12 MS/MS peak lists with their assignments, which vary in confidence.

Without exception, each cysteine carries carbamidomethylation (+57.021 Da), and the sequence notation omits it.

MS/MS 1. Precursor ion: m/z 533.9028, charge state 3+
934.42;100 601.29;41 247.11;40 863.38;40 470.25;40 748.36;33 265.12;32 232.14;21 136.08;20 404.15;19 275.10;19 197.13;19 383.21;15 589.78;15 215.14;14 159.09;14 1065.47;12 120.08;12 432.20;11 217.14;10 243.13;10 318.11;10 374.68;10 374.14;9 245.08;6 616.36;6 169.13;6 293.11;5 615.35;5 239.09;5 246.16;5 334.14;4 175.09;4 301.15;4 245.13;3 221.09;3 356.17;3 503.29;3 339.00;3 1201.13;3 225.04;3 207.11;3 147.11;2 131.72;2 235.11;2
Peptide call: EYELMADFMSHAR
Conf.: 99%
Close rivals: -
Elemental formula: C69H102N18O22S2; Calculated mass: 1598.6857 Da; Bond coverage: 10 of 12
Fragment annotation: 934.42 [y8] | 601.29 [y5] | 863.38 [y7] | 470.25 [y4] | 748.36 [y6] | 265.12 [a2] | 136.08 [immonium Y] | 404.15 [b3-H2O] | 275.10 [b2-H2O] | 383.21 [y3] | 589.78 [y10(2+)] | 215.14 [int(EL-CO)] | 1065.47 [y9] | 120.08 [immonium F] | 432.20 [y7(2+)] | 217.14 [int(LM-CO)] | 243.13 [int(EL)] | 318.11 [int(MAD)] | 374.68 [y6(2+)] | 293.11 [b2] | 246.16 [y2] | 334.14 [int(ADF)] | 301.15 [y5(2+)] | 245.13 [int(LM)]

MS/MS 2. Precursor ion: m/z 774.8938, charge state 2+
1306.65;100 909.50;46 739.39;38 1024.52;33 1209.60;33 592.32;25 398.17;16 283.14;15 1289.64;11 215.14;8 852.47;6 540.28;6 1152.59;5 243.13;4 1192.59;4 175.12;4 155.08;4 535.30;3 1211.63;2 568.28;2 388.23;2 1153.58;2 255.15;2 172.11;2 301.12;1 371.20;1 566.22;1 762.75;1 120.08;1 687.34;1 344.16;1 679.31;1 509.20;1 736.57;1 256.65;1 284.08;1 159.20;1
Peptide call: LEPGQDGLFGFNVR
Conf.: 99%
Close rivals: -
Elemental formula: C70H105N19O21; Calculated mass: 1547.7732 Da; Bond coverage: 11 of 13; From protein: protein-tyrosine-phosphatase (LOC113498538, A0A7E5W1I4); Protein positions: 463-476; Species: Trichoplusia ni
Fragment annotation: 1306.65 [y12] | 909.50 [y8] | 739.39 [y6] | 1024.52 [y9] | 1209.60 [y11] | 592.32 [y5] | 398.17 [int(PGQD)] | 283.14 [int(PGQ)] | 1289.64 [y12-NH3] | 215.14 [a2] | 852.47 [y7] | 1152.59 [y10] | 243.13 [b2] | 1192.59 [y11-NH3] | 175.12 [y1] | 155.08 [int(PG)] | 535.30 [y4] | 568.28 [y10-NH3(2+)] | 388.23 [y3] | 301.12 [int(GQD)] | 371.20 [y3-NH3] | 120.08 [immonium F] | 679.31 [b7-H2O]

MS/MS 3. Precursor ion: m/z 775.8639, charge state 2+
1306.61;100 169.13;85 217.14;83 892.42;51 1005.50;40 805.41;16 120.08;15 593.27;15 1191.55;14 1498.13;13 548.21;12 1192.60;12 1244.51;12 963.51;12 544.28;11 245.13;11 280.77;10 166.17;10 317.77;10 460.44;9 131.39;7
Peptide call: LMDGELSNFSYFK
Conf.: 90%
Close rivals: -
Elemental formula: C71H103N15O22S; Calculated mass: 1549.7123 Da; Bond coverage: 5 of 12; From protein: Venom serine carboxypeptidase-like (LOC113494514, A0A7E5VK43); Protein positions: 60-72; Species: Trichoplusia ni
Fragment annotation: 1306.61 [y11] | 217.14 [a2] | 892.42 [y7] | 1005.50 [y8] | 120.08 [immonium F] | 1191.55 [y10] | 544.28 [y4] | 245.13 [b2]

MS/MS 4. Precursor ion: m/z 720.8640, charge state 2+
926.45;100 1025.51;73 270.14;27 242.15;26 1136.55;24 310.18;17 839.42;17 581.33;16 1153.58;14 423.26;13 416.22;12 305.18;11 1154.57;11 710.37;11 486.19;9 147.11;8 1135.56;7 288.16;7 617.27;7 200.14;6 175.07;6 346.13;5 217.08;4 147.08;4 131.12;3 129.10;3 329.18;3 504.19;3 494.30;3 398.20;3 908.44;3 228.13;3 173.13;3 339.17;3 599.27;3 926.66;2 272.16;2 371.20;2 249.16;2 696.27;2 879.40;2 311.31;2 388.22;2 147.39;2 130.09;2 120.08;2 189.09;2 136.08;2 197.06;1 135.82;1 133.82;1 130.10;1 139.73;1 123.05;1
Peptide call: SSLQVSEESALYK
Conf.: 99%
Close rivals: -
Elemental formula: C62H101N15O24; Calculated mass: 1439.7144 Da; Bond coverage: 11 of 12; From protein: Titin isoform X1 (LOC113495447, A0A7E5VNR1); Protein positions: 659-671; Species: Trichoplusia ni
Fragment annotation: 926.45 [y8] | 1025.51 [y9] | 270.14 [b3-H2O] | 242.15 [int(LQ)] | 1136.55 [y10-NH3] | 310.18 [y2] | 839.42 [y7] | 581.33 [y5] | 1153.58 [y10] | 423.26 [y3] | 416.22 [b4] | 710.37 [y6] | 147.11 [y1] | 1135.56 [y10-H2O] | 288.16 [b3] | 200.14 [int(QV-CO)] | 175.07 [b2] | 346.13 [int(SEE)] | 217.08 [int(SE)] | 147.08 [a2] | 129.10 [y1-H2O] | 329.18 [int(SLQ)] | 494.30 [y4] | 398.20 [b4-H2O] | 908.44 [y8-H2O] | 228.13 [int(QV)] | 388.22 [a4] | 130.09 [y1-NH3] | 189.09 [int(SE-CO)] | 136.08 [immonium Y]

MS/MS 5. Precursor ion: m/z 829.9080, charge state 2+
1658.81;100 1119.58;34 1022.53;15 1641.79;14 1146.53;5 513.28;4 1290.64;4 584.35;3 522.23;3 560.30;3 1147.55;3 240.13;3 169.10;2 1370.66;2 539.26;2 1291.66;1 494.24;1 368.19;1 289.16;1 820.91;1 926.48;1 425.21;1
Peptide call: RLQDIGVENSEENR
Conf.: 60%
Close rivals: -
Fragment annotation: 1658.81 [p] | 1146.53 [y10] | 513.28 [b4] | 1370.66 [b12] | 289.16 [y2] | 820.91 [p-H2O(2+)]

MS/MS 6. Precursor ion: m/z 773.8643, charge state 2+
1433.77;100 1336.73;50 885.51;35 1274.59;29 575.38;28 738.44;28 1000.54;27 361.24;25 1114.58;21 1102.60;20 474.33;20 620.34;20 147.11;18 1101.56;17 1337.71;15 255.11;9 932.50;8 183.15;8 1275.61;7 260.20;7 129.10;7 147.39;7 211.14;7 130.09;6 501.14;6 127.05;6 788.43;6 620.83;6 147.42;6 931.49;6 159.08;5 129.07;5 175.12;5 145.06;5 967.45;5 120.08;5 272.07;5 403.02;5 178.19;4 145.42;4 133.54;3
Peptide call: GSQCNDFYTLTLK
Conf.: 99%
Close rivals: -
Elemental formula: C67H103N17O23S; Calculated mass: 1545.7133 Da; Bond coverage: 10 of 12; From protein: Beta-chimaerin (LOC113493681, A0A7E5VGY8); Protein positions: 67-79; Species: Trichoplusia ni
Fragment annotation: 885.51 [y7] | 575.38 [y5] | 738.44 [y6] | 1000.54 [y8] | 361.24 [y3] | 1114.58 [y9] | 474.33 [y4] | 147.11 [y1] | 255.11 [b3-H2O] | 260.20 [y2] | 129.10 [y1-H2O] | 130.09 [y1-NH3] | 127.05 [b2-H2O] | 145.06 [b2] | 120.08 [immonium F]

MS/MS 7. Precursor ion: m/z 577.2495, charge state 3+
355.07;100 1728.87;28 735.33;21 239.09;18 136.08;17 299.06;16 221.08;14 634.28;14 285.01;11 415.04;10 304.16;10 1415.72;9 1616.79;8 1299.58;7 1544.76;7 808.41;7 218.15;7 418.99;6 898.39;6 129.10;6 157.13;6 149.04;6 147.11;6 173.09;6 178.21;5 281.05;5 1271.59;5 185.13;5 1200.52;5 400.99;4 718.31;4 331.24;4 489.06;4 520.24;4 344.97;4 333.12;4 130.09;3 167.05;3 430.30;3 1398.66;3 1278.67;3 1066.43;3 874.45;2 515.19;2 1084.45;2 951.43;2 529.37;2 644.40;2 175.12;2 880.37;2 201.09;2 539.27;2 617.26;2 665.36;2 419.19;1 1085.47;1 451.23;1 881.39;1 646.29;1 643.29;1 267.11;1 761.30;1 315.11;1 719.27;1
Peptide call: AECTAIDAYTNTDER
Conf.: 99%
Close rivals: -
Elemental formula: C69H108N20O30S; Calculated mass: 1728.7261 Da; Bond coverage: 10 of 14; From protein: Malic enzyme (LOC113492630, A0A7E5VCH9); Protein positions: 475-489; Species: Trichoplusia ni
Fragment annotation: 735.33 [y6] | 136.08 [immonium Y] | 634.28 [y5] | 304.16 [y2] | 898.39 [y7] | 173.09 [a2] | 718.31 [y6-NH3] | 520.24 [y4] | 333.12 [a3] | 1066.43 [y9-H2O] | 515.19 [b5-H2O] | 1084.45 [y9] | 951.43 [y8-H2O] | 175.12 [y1] | 880.37 [y7-H2O] | 201.09 [b2] | 617.26 [y5-NH3] | 419.19 [y3] | 646.29 [b6] | 761.30 [b7]

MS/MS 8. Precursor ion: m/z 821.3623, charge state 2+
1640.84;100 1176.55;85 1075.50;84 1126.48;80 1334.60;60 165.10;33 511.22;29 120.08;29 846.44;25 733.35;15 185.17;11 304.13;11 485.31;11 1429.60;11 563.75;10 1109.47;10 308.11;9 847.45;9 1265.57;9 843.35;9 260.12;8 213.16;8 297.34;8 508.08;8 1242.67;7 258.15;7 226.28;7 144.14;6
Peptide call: FCSATGGDLSEDNLR
Conf.: 90%
Close rivals: -
Elemental formula: C66H104N20O27S; Calculated mass: 1640.7100 Da; Bond coverage: 5 of 14
Fragment annotation: 1176.55 [y11] | 1075.50 [y10] | 1334.60 [y13] | 120.08 [immonium F] | 846.44 [y7] | 733.35 [y6] | 308.11 [b2] | 260.12 [int(SAT)]

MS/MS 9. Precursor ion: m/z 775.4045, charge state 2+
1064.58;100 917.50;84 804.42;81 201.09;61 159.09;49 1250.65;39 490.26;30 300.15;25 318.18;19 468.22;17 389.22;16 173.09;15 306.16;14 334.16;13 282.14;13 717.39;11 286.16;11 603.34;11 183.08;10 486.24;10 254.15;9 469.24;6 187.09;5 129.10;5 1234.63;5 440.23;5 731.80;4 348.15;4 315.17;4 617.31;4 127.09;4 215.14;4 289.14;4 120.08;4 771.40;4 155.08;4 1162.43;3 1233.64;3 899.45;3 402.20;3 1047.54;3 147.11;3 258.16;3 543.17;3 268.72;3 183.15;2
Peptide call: EAVWFLSNITAGNK
Conf.: 99%
Close rivals: -
Elemental formula: C71H108N18O21; Calculated mass: 1548.7936 Da; Bond coverage: 11 of 13
Fragment annotation: 1064.58 [y10] | 917.50 [y9] | 804.42 [y8] | 201.09 [b2] | 159.09 [immonium W] | 1250.65 [y11] | 490.26 [y5] | 300.15 [b3] | 318.18 [y3] | 468.22 [b4-H2O] | 389.22 [y4] | 173.09 [a2] | 306.16 [int(WF-CO)] | 334.16 [int(WF)] | 282.14 [b3-H2O] | 717.39 [y7] | 286.16 [int(VW)] | 603.34 [y6] | 183.08 [b2-H2O] | 486.24 [b4] | 129.10 [y1-H2O] | 315.17 [int(LSN)] | 617.31 [y11-NH3(2+)] | 215.14 [int(IT)] | 120.08 [immonium F] | 1233.64 [y11-NH3] | 1047.54 [y10-NH3] | 147.11 [y1] | 258.16 [int(VW-CO)]

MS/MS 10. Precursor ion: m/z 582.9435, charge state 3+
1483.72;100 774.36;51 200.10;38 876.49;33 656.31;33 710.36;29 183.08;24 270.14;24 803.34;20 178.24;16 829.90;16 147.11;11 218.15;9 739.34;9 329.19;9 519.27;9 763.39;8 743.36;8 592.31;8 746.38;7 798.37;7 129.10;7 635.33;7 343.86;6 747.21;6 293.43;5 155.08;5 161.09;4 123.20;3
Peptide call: AQALRDTSTM(+15.99)GYM(+15.99)AAK
Conf.: 90%
Close rivals: -
Elemental formula: C71H119N21O26S2; Calculated mass: 1745.8077 Da; Bond coverage: 5 of 15
Fragment annotation: 1483.72 [y14-CH4SO] | 774.36 [y14(2+)] | 200.10 [b2] | 656.31 [y6] | 183.08 [b2-NH3] | 803.34 [y7] | 147.11 [y1] | 218.15 [y2] | 739.34 [y7-CH4SO] | 592.31 [y6-CH4SO] | 129.10 [y1-H2O]

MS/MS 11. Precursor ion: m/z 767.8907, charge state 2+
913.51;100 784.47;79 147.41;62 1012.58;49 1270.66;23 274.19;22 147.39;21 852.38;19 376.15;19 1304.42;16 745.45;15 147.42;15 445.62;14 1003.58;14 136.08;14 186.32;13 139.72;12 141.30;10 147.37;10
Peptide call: YTEEVEGPKVEVR
Conf.: 90%
Close rivals: -
Elemental formula: C67H107N17O24; Calculated mass: 1533.7675 Da; Bond coverage: 5 of 12
Fragment annotation: 913.51 [y8] | 784.47 [y7] | 1012.58 [y9] | 1270.66 [y11] | 274.19 [y2] | 376.15 [b3-H2O] | 136.08 [immonium Y]

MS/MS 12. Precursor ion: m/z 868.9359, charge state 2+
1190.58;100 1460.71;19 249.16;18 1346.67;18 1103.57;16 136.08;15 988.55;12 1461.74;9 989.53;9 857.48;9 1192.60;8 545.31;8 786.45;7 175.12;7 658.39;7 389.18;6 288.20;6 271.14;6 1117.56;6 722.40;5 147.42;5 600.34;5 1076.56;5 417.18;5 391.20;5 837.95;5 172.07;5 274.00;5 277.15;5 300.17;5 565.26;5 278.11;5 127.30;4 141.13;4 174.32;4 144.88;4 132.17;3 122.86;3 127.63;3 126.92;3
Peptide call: IYNGVSDMAQLQELR
Conf.: 99%
Close rivals: -
Elemental formula: C74H121N21O25S; Calculated mass: 1735.8563 Da; Bond coverage: 10 of 14; From protein: Uncharacterized protein LOC113492785 (LOC113492785, A0A7E5VDB7); Protein positions: 555-569; Species: Trichoplusia ni
Fragment annotation: 1190.58 [y10] | 1460.71 [y13] | 249.16 [a2] | 1346.67 [y12] | 1103.57 [y9] | 136.08 [immonium Y] | 857.48 [y7] | 545.31 [y4] | 786.45 [y6] | 175.12 [y1] | 658.39 [y5] | 288.20 [y2] | 271.14 [int(NGV)] | 391.20 [b3] | 172.07 [int(NG)] | 277.15 [b2] | 278.11 [int(YN)]

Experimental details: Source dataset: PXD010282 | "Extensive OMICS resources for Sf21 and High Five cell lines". Organisms in this study: Spodoptera frugiperda and Trichoplusia ni. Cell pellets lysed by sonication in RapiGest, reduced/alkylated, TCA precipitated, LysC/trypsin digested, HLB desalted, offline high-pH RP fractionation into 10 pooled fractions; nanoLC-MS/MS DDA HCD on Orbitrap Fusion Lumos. The peptides come from proteins digested with trypsin. Fragments with a clear isotope pattern were recalculated as singly charged ions.